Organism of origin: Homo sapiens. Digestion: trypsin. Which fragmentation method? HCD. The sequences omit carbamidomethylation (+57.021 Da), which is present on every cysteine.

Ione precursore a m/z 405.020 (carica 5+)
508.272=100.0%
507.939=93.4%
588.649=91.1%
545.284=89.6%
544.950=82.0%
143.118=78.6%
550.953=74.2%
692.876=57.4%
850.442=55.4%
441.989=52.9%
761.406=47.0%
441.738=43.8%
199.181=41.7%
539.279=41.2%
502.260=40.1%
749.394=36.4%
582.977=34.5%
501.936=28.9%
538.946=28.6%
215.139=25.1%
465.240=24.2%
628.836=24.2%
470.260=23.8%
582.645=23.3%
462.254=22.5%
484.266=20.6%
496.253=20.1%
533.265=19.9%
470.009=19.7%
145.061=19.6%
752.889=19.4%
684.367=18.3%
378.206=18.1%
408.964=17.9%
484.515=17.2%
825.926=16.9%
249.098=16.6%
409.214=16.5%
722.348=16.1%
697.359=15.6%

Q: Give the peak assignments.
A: 749.394 y6; 850.442 y7; 692.876 y11(2+); 462.254 y11(3+); 761.406 y12(2+); 507.939 y12(3+); 825.926 y13(2+); 550.953 y13(3+); 588.649 y14(3+); 145.061 b2; 684.367 y11-NH3(2+); 752.889 y12-NH3(2+); 508.272 y12(3+) iso1

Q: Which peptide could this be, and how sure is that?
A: SGLIEHQRIHTGERPYK
Confidence in the match: confident, 99%

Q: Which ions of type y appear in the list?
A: y6, y7, y11, y12, y13 and y14.

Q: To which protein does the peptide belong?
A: Zinc finger protein with KRAB and SCAN domains 8 (ZKSCAN8, Q15776), residues 503 to 519.

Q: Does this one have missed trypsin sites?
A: Yes: after R8 (1 in all).